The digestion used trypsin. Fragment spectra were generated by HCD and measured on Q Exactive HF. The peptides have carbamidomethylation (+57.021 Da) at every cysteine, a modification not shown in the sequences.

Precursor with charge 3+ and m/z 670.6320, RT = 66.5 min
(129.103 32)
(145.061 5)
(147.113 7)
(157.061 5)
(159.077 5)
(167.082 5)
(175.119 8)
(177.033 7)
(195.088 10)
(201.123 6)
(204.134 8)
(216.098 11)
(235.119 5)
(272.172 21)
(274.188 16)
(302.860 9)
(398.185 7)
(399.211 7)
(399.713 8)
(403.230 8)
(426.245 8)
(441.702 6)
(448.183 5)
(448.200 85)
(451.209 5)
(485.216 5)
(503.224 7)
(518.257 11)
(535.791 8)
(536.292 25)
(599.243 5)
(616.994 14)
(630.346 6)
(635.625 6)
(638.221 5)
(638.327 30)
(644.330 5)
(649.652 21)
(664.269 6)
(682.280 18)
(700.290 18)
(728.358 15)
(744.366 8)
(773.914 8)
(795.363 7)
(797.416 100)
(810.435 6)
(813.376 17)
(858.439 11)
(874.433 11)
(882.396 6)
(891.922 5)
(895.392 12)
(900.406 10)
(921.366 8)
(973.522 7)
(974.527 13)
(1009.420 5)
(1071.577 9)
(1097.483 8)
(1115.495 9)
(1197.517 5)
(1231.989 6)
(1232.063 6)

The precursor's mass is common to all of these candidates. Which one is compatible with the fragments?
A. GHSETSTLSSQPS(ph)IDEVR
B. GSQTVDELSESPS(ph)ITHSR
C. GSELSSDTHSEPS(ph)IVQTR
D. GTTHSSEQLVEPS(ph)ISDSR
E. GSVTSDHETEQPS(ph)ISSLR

Selected: A, GHSETSTLSSQPS(ph)IDEVR. Matched b and y ions: 13 for A, 3 for B, 2 for C, 3 for D and 2 for E.

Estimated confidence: very high
Assigned peaks: {"y1": 175.119, "b2": 195.088, "internal LS": 201.123, "internal SQ": 216.098, "y2": 274.188, "b8-H2O++": 398.185, "y7-H3PO4++": 399.211, "y3": 403.230, "b9-H2O++": 441.702, "y7++": 448.200, "b10-H2O++": 485.216, "y8-H2O++": 503.224, "y4": 518.257, "b6": 599.243, "b7-H2O": 682.280, "b7": 700.290, "b8-H2O": 795.363, "y7-H3PO4": 797.416, "b8": 813.376, "b9-H2O": 882.396, "y7": 895.392, "b9": 900.406, "b11-H2O": 1097.483, "b11": 1115.495, "y10": 1197.517}